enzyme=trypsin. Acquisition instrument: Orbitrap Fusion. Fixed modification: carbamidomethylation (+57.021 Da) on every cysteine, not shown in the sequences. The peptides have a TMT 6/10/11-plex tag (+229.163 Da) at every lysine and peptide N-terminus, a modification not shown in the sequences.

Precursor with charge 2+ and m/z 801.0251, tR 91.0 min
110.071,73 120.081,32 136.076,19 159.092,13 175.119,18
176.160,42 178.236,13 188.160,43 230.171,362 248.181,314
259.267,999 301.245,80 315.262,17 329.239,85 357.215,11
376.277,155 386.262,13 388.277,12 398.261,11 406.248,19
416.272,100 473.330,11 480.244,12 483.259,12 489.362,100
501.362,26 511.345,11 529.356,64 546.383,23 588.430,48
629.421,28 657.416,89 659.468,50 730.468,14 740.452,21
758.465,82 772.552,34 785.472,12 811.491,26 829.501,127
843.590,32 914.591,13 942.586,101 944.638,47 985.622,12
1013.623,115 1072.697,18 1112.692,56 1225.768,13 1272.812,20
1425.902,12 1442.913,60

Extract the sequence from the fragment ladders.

Since the precursor at m/z 801.0251 has charge 2+, its neutral mass is 1600.036 Da.

Reading from the C-terminal end, the y series starts at water plus a proton (19.018):
y1 376.277: +357.259 = K(+229.16)
y2 489.362: +113.085 = L/I
y3 588.430: +99.068 = V
y4 659.468: +71.038 = A
y5 772.552: +113.084 = L/I
y6 843.590: +71.038 = A
y7 944.638: +101.048 = T
y8 1072.697: +128.059 = Q
y10 1272.812: +200.115 = tentatively L/I + S, or T + V, order unknown
MH+ exceeds the last y ion by 328.23, corresponding to V with the terminal +229.16

b series, read from the N-terminus, starting from a proton (1.007):
b1 329.239: +328.232 = V with the terminal +229.16
b2 416.272: +87.033 = S
b3 529.356: +113.084 = L/I
b4 657.416: +128.060 = Q
b5 758.465: +101.049 = T
b6 829.501: +71.036 = A
b7 942.586: +113.085 = L/I
b8 1013.623: +71.037 = A
b9 1112.692: +99.069 = V
b10 1225.768: +113.076 = L/I
Going from the last b ion to the whole peptide (MH+ minus water): 357.26 = K(+229.16)

VSLQTALAVIK is the matched peptide, and its calculated mass is 1600.033 Da. The mass differences alone cannot distinguish L from I.

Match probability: 0.99
Peak identities:
230.171,whole tag
301.245,a1
329.239,b1
357.215,internal TALA
376.277,y1
388.277,a2
398.261,b2-H2O
416.272,b2
489.362,y2
501.362,a3
511.345,b3-H2O
529.356,b3
588.430,y3
629.421,a4
657.416,b4
659.468,y4
730.468,a5
740.452,b5-H2O
758.465,b5
772.552,y5
811.491,b6-H2O
829.501,b6
843.590,y6
914.591,a7
942.586,b7
944.638,y7
985.622,a8
1013.623,b8
1072.697,y8
1112.692,b9
1225.768,b10
1272.812,y10